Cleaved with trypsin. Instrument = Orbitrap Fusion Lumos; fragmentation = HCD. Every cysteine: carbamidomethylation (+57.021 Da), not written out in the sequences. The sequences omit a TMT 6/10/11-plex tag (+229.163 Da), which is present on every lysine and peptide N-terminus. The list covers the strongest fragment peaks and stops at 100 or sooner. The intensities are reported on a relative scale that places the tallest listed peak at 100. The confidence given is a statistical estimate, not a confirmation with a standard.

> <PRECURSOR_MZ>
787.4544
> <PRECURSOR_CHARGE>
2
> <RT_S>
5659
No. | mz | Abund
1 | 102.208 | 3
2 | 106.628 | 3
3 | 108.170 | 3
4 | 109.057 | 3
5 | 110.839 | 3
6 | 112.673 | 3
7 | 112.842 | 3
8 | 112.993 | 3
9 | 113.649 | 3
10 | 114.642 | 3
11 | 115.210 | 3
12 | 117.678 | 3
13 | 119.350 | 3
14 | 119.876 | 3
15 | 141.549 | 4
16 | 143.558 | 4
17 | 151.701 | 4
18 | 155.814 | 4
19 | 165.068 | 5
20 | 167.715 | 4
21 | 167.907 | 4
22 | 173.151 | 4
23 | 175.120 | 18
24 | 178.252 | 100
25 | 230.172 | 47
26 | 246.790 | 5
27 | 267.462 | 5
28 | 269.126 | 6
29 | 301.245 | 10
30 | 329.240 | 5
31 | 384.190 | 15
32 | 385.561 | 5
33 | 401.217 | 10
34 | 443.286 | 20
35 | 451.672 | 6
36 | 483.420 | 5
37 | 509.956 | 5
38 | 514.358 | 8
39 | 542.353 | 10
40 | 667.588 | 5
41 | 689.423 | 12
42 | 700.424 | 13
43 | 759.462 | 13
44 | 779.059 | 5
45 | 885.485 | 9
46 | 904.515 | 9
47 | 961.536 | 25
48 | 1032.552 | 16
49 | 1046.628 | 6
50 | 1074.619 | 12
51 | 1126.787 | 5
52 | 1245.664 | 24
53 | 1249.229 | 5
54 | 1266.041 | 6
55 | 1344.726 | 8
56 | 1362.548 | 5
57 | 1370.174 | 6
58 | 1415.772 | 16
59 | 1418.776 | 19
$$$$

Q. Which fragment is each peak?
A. 175.12 y1, 401.22 y3, 885.49 y9, 1032.55 y10, 1245.66 y12, 329.24 b1, 443.29 b2, 542.35 b3, 689.42 b4, 904.52 b7, 961.54 b8, 1074.62 b9, 384.19 y3-NH3, 301.25 a1, 514.36 a3, 1046.63 a9, 230.17 tag ion

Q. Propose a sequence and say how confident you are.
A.
* VNVFGGTGIVPER - 99%